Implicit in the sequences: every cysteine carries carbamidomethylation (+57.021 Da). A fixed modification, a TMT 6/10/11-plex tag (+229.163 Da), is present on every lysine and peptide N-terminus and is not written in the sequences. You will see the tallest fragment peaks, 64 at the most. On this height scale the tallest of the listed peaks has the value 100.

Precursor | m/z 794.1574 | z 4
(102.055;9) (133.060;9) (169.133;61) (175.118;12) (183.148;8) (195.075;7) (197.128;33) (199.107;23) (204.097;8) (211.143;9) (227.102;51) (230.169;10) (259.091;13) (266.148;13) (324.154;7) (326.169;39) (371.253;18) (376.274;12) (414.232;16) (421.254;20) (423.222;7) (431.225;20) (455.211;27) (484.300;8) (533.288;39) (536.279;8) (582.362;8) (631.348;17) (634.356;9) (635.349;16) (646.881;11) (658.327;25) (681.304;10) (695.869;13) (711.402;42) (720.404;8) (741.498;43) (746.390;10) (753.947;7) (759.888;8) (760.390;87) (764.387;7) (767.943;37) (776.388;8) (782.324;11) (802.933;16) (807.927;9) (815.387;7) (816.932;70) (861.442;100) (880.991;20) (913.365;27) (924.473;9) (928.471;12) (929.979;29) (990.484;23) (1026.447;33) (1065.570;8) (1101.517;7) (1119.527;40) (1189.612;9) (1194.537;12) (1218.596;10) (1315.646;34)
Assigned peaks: 102.055 immonium E; 169.133 PV-CO internal; 175.118 y1; 183.148 LP-CO internal; 197.128 PV internal; 199.107 PE-CO internal; 211.143 LP internal; 227.102 PE internal; 230.169 whole tag; 259.091 EE internal; 324.154 PEP internal; 326.169 EPV internal; 371.253 b3-H3PO4^2+; 421.254 y3; 423.222 PEPV internal; 431.225 y7^2+; 455.211 EPVE internal; 484.300 b5-H3PO4^2+; 533.288 b5^2+; 536.279 y4; 582.362 b7-H3PO4^2+; 631.348 b7^2+; 635.349 y5; 646.881 b8-H3PO4^2+; 658.327 y11^2+; 681.304 PEPVEE internal; 695.869 b8^2+; 711.402 b9-H3PO4^2+; 741.498 b3-H3PO4; 760.390 b9^2+; 764.387 y6; 767.943 b10-H3PO4^2+; 807.927 b10-H2O^2+; 816.932 b10^2+; 861.442 y7; 880.991 b12-H3PO4^2+; 929.979 b12^2+; 990.484 y8; 1065.570 b5; 1101.517 y9-H2O; 1119.527 y9; 1218.596 y10; 1315.646 y11
Putative peptide: AKT(ph)PEPVEELPEPVEEPEVDFVR
Confidence: 0.99
Elemental formula: C134[13C]8H224N29[15N]2O48P
Calculated monoisotopic mass: 3172.5987 Da
Mass error: +0.6 ppm
Bond coverage: 15 of 22
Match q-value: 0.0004
Protein: Heterogeneous nuclear ribonucleoprotein U-like protein 2 (si:ch211-107m4.1, E9QBM3)
Organism: Danio rerio
Residues the ladder does not order: A1-E5, P6-V7, P11-E12, F21-V22

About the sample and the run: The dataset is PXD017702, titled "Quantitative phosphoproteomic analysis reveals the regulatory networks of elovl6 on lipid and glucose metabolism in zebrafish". Taxonomy: Danio rerio. Recorded for this sample: material: liver; extract: IMAC phosphopeptide enrichment; tmt mix: wild type and elovl6 knockout livers. Protease for the digest: trypsin. Acquisition: HCD on Q Exactive Plus.